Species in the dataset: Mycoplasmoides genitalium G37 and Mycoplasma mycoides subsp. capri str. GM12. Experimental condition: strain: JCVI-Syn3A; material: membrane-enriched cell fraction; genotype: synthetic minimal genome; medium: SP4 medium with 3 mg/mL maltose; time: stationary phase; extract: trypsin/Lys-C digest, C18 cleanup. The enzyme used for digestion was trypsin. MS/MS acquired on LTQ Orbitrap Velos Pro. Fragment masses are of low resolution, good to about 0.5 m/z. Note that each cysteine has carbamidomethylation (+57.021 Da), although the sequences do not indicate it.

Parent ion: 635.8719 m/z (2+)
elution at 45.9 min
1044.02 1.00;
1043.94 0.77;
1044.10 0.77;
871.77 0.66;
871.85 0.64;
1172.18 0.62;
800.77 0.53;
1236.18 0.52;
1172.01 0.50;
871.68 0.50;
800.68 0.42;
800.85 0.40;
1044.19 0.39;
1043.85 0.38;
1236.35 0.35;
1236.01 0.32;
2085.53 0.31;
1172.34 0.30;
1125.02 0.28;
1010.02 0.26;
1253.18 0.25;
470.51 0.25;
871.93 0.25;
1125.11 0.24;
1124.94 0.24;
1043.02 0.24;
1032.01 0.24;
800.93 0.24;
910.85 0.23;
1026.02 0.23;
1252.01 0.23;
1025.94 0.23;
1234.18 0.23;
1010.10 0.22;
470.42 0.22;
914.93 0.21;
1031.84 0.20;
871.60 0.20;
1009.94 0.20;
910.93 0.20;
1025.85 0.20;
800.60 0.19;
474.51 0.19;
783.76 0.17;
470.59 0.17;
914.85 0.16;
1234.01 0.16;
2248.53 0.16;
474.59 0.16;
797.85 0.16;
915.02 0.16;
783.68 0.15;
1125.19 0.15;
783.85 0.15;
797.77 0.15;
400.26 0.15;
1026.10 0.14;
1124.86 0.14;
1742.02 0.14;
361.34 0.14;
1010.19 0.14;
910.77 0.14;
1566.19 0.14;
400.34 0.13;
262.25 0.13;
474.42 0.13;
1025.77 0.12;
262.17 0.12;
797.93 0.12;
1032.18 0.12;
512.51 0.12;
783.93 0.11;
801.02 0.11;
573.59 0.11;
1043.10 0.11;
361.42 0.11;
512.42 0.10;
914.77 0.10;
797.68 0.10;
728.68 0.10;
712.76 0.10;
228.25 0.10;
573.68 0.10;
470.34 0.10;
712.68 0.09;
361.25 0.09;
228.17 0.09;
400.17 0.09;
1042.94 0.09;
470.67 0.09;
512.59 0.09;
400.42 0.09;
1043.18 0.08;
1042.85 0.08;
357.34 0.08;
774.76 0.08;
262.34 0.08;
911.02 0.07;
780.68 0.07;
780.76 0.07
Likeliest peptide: VKENNLVIVDK (0.90)
Elemental formula: C56H99N15O18
Matched intensity: 20%
Bonds covered: 9 of 10
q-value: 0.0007
Source protein: Large ribosomal subunit protein uL4 (rplD, P61065)
Order taken from the database: N5-L6
Ion assignments: y9+ 1044.02; y7+ 800.77; y10+ 1172.01; b10+ 1125.02; b9+ 1010.02; b8+ 910.85; y9-H2O+ 1025.94; y8+ 914.93; y4+ 474.51; y7-NH3+ 783.76; b7+ 797.85; y3+ 361.34; y2+ 262.25; y5+ 573.59; b2+ 228.25; b3+ 357.34; b7-NH3+ 780.68